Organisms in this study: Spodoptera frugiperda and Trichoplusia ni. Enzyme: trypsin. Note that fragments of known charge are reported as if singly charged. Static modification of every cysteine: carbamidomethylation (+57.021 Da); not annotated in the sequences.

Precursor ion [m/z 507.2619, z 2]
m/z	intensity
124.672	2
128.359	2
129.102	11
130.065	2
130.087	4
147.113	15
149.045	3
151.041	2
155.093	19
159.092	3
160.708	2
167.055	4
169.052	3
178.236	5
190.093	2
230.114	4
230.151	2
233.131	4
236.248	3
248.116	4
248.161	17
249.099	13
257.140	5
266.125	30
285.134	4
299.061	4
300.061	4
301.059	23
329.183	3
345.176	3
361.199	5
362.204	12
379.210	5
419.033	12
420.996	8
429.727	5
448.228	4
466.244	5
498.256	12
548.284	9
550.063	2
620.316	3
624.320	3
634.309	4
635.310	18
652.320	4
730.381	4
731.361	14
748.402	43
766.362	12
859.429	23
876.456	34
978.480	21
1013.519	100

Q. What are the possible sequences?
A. {"HQLSWNTK": 0.99}

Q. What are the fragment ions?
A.
147.113: y1
248.161: y2
362.204: y3
548.284: y4
635.310: y5
748.402: y6
876.456: y7
266.125: b2
379.210: b3
466.244: b4
652.320: b5
766.362: b6
129.102: y1-H2O
130.087: y1-NH3
230.151: y2-H2O
345.176: y3-NH3
730.381: y6-H2O
859.429: y7-NH3
429.727: y7-H2O^2
248.116: b2-H2O
249.099: b2-NH3
361.199: b3-H2O
448.228: b4-H2O
634.309: b5-H2O
498.256: precursor-H2O^2
1013.519: precursor
329.183: int. QLS
159.092: W immonium

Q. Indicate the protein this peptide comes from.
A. Inositol-3-phosphate synthase (LOC118271915, A0A9R0DMG0, Spodoptera frugiperda), residues 83 to 90 (other genes whose proteins hold it: 2).

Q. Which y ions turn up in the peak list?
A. y1, y2, y3, y4, y5, y6 and y7.

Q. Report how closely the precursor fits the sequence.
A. With a calculated m/z of 507.2618, the error comes to +0.2 ppm.